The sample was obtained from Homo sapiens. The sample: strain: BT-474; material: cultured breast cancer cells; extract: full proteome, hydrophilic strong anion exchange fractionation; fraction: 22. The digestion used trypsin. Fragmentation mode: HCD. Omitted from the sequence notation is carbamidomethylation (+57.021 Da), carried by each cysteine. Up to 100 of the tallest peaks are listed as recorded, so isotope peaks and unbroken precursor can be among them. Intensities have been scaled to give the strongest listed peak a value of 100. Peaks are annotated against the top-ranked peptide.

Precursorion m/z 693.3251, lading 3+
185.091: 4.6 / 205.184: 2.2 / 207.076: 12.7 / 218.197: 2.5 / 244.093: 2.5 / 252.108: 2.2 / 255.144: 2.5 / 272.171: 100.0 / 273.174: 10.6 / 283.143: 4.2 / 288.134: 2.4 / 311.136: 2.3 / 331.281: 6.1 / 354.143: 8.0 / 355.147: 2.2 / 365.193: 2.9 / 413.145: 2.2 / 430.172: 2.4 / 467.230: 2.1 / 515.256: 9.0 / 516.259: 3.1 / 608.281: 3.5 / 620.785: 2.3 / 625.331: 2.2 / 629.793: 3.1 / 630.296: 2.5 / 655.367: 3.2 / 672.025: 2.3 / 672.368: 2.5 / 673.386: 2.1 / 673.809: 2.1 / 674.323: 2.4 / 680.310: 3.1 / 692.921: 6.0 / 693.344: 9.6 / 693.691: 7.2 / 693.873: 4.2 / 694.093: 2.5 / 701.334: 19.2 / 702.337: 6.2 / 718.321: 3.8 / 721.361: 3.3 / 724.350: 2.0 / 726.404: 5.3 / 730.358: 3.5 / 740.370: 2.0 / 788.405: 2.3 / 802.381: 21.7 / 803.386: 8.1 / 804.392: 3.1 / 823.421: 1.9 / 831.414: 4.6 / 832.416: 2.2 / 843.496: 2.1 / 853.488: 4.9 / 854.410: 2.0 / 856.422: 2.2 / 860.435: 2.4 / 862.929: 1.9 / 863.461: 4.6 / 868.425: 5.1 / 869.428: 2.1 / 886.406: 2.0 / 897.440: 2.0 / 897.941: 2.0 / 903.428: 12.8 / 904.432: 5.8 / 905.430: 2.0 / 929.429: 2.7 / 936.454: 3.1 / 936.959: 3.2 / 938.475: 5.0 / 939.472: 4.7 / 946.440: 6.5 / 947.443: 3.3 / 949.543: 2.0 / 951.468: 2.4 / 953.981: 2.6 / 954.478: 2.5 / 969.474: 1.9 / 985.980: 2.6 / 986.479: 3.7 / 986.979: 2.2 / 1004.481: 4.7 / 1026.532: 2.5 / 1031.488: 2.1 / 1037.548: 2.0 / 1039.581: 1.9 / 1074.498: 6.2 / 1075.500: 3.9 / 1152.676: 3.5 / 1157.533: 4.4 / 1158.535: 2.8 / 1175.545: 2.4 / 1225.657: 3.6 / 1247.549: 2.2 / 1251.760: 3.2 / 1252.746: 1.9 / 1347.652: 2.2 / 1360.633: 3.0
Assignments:
  272.171 y2
  515.256 y4
  701.334 y5
  802.381 y6
  903.428 y7
  1004.481 y8
  1360.633 y11
  936.454 y15^2
  207.076 b1
  354.143 b2
  467.230 b3
  831.414 b6
  946.440 b7
  1074.498 b8
  1175.545 b9
  255.144 y2-NH3
  886.406 y7-NH3
  854.410 y14-NH3^2
  1157.533 b9-H2O
  629.793 b10-H2O^2
  244.093 int(DQ)
  252.108 int(NH)
  288.134 int(TW)
  365.193 int(LNH)
  430.172 int(WQD)
  273.174 y2+i
  355.147 b2+i
  516.259 y4+i
  630.296 b10-H2O^2+i
  702.337 y5+i
  803.386 y6+i
  804.392 y6+2i
  832.416 b6+i
  904.432 y7+i
  905.430 y7+2i
  936.959 y15^2+i
  947.443 b7+i
  1075.500 b8+i
  1158.535 b9-H2O+i
Match: [+43.0058]-YFLNHIDQTTTWQDPR 0.99
Formula: C93H132N26O29 | Precursor error: -5.7 ppm | Explained intensity: 61% | Cleavages seen: 12 of 15 | Protein: Transcriptional coactivator YAP1 (YAP1, P46937) | Species: Homo sapiens | Neutral mass: 2076.953 Da | Order not shown by the fragments: N4-H5, Q13-D14, P15-R16